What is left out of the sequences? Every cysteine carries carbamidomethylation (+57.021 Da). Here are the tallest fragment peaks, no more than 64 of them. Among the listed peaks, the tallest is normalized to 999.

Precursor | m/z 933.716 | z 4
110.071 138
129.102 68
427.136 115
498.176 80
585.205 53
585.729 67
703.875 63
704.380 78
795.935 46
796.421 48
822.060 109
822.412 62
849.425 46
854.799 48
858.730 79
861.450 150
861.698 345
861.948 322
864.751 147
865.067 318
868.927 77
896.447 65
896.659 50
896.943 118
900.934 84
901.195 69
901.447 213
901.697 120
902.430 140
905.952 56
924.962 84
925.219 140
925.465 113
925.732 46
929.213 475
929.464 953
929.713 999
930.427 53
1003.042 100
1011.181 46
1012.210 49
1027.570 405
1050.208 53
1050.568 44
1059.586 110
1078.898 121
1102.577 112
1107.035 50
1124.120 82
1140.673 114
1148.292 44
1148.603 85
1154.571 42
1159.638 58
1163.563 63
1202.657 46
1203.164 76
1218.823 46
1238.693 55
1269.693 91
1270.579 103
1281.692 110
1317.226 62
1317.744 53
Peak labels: 1027.570 -> y10 | 1140.673 -> y11 | 1269.693 -> y12 | 703.875 -> y13^2 | 795.935 -> y15^2 | 1003.042 -> y19^2 | 1059.586 -> y20^2 | 1202.657 -> y23^2 | 1281.692 -> y25^2 | 854.799 -> y25^3 | 1317.226 -> y26^2 | 1078.898 -> y32^3 | 1102.577 -> y33^3 | 861.450 -> y34^4 | 427.136 -> b3 | 498.176 -> b4 | 585.205 -> b5 | 585.729 -> b11^2 | 1107.035 -> b22^2 | 1163.563 -> b23^2 | 864.751 -> b25^3 | 902.430 -> b26^3 | 1050.568 -> y20-H2O^2 | 1154.571 -> b23-H2O^2 | 929.213 -> precursor-H2O^4 | 929.464 -> precursor-NH3^4 | 110.071 -> imm H | 704.380 -> y13^2 isotope | 861.698 -> y34^4 isotope | 861.948 -> y34^4 2nd isotope | 929.713 -> precursor-NH3^4 isotope | 1203.164 -> y23^2 isotope
Proposed sequence: ECHASNSQGQASASAKITVVDALHEIPVKKGEGAEL
Probability correct: 90%
Modified residues: only the fixed ones
Bonds covered: 15 of 35
Protein match: Insulin-like growth factor-binding protein 7 (IGFBP7, Q16270)
Protein positions: 247-282
Species: Homo sapiens
Precursor neutral mass: 3730.835 Da

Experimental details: The specimen is from Homo sapiens. Note that fragmentation was by HCD.